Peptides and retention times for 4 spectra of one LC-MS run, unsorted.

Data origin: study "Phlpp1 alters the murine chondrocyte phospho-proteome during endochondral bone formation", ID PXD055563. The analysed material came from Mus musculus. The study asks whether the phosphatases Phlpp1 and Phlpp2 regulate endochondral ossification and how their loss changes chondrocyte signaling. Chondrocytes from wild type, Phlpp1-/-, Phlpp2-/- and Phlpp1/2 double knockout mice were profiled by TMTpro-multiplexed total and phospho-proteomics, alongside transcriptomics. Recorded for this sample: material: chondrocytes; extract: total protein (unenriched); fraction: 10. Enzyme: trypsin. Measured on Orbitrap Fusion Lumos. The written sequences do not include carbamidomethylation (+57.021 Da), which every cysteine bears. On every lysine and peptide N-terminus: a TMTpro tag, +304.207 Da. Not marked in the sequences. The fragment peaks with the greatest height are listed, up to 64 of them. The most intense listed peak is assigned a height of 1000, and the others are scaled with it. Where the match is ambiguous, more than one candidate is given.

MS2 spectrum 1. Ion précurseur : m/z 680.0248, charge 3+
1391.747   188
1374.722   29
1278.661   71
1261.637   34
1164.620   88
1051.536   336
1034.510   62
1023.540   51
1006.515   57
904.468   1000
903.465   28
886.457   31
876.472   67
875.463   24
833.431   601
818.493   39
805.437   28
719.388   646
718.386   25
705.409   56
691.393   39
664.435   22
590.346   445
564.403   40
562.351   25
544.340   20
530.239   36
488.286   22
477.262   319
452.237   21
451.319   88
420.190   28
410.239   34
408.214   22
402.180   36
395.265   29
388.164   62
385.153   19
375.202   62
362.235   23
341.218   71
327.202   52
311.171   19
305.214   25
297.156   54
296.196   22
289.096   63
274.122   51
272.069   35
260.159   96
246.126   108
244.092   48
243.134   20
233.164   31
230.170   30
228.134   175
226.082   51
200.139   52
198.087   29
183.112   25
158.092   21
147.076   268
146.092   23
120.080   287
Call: GDLENAFLNLVQCIQ
Confidence: very strong, 99%
Alternatives: none found
Marked peaks:
mz,ion
147.076,y1
260.159,y2
420.190,y3
362.235,b1
477.262,b2
590.346,b3
719.388,b4
833.431,b5
904.468,b6
1051.536,b7
1164.620,b8
1278.661,b9
1391.747,b10
243.134,y2-NH3
402.180,y3-H2O
530.239,y4-H2O
886.457,b6-H2O
1034.510,b7-NH3
1261.637,b9-NH3
1374.722,b10-NH3
562.351,a3
691.393,a4
805.437,a5
876.472,a6
1023.540,a7
200.139,internal-LN-CO
226.082,internal-EN-H2O
228.134,internal-LN
244.092,internal-EN
246.126,internal-CI-CO
274.122,internal-CI
289.096,internal-QC
327.202,internal-NLV
341.218,internal-LNL
375.202,internal-FLN
388.164,internal-VQC
488.286,internal-FLNL
120.080,imm. F
305.214,cleaved tag
RT: 132.4 min

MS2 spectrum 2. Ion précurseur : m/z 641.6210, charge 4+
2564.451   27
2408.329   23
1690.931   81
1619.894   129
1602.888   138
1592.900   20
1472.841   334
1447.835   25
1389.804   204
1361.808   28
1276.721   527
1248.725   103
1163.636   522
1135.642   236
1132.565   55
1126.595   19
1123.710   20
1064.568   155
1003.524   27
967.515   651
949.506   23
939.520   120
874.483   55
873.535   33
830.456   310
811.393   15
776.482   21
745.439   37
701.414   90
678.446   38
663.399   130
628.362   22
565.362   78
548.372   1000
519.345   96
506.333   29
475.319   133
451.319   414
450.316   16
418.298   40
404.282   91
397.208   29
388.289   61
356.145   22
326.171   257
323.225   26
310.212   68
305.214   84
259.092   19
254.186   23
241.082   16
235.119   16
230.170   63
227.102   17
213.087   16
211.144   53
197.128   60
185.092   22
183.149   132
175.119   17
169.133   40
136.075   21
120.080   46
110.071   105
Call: VAPEEHPVLLTEAPLN[Deamidated]PK
Confidence: very strong, 99%
Alternatives: none found
Marked peaks:
mz,ion
451.319,y1
548.372,y2
663.399,y3
776.482,y4
873.535,y5
404.282,b1
475.319,b2
701.414,b4
830.456,b5
967.515,b6
1064.568,b7
1163.636,b8
1276.721,b9
1389.804,b10
1619.894,b12
1690.931,b13
949.506,b6-H2O
1472.841,b11-H2O
939.520,a6
1135.642,a8
1248.725,a9
1361.808,a10
169.133,internal-PV-CO
183.149,internal-PL-CO
185.092,internal-N[Deamidated]P-CO
197.128,internal-PV
211.144,internal-PL
213.087,internal-N[Deamidated]P
227.102,internal-PE
235.119,internal-HP
241.082,internal-EE-H2O
259.092,internal-EE
310.212,internal-PVL
326.171,internal-PLN[Deamidated]
356.145,internal-PEE
397.208,internal-APLN[Deamidated]
110.071,imm. H
305.214,cleaved tag
RT: 91.2 min

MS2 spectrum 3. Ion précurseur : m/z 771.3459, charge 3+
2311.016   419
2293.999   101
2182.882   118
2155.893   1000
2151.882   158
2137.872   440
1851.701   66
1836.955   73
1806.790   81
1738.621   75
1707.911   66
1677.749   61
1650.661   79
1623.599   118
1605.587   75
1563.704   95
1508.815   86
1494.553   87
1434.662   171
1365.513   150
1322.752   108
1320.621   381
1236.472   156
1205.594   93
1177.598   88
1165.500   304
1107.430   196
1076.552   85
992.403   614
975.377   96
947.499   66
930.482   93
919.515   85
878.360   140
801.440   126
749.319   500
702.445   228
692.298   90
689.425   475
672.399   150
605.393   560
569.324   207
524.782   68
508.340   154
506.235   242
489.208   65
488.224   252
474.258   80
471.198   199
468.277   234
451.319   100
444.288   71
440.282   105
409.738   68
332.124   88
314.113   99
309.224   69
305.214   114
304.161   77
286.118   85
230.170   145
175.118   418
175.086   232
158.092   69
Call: RLDEEEEDNEGGEW[Oxidation]ER
Confidence: strong, 90%
Alternatives: none found
Marked peaks:
mz,ion
175.118,y1
304.161,y2
506.235,y3
692.298,y5
749.319,y6
878.360,y7
992.403,y8
1107.430,y9
1236.472,y10
1365.513,y11
1494.553,y12
1623.599,y13
1738.621,y14
1851.701,y15
689.425,b3
409.738,b4²⁺
474.258,b5²⁺
1076.552,b6
1205.594,b7
1320.621,b8
1434.662,b9
1563.704,b10
1677.749,b12
1806.790,b13
158.092,y1-NH3
488.224,y3-H2O
489.208,y3-NH3
975.377,y8-NH3
1605.587,y13-H2O
672.399,b3-NH3
801.440,b4-NH3
930.482,b5-NH3
1177.598,a7
314.113,internal-EW[Oxidation]-H2O
332.124,internal-EW[Oxidation]
305.214,cleaved tag
RT: 41.1 min

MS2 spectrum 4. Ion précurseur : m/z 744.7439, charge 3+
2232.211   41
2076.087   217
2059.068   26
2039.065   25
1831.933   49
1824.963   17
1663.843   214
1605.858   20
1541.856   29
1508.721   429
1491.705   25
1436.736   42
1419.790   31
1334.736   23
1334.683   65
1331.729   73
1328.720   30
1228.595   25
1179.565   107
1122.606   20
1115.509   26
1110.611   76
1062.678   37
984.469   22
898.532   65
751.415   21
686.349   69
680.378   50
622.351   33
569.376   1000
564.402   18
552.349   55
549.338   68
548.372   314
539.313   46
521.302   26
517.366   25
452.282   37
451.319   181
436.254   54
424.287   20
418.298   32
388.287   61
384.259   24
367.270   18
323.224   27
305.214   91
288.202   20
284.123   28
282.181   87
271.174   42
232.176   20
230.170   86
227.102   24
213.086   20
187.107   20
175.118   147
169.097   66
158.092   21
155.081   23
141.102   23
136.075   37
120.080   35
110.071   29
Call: MIMATNRPDTLDPALLR
Confidence: very strong, 99%
Alternatives: none found
Marked peaks:
mz,ion
175.118,y1
288.202,y2
569.376,y5
898.532,y8
1110.611,y10
436.254,b1
549.338,b2
680.378,b3
751.415,b4
1122.606,b7
1334.683,b9
1663.843,b12
1831.933,b14
158.092,y1-NH3
271.174,y2-NH3
384.259,y3-NH3
552.349,y5-NH3
2232.211,precursor
141.102,internal-PA-CO
169.097,internal-PA
213.086,internal-PD
282.181,internal-PAL
284.123,internal-DPA
305.214,cleaved tag
RT: 92.8 min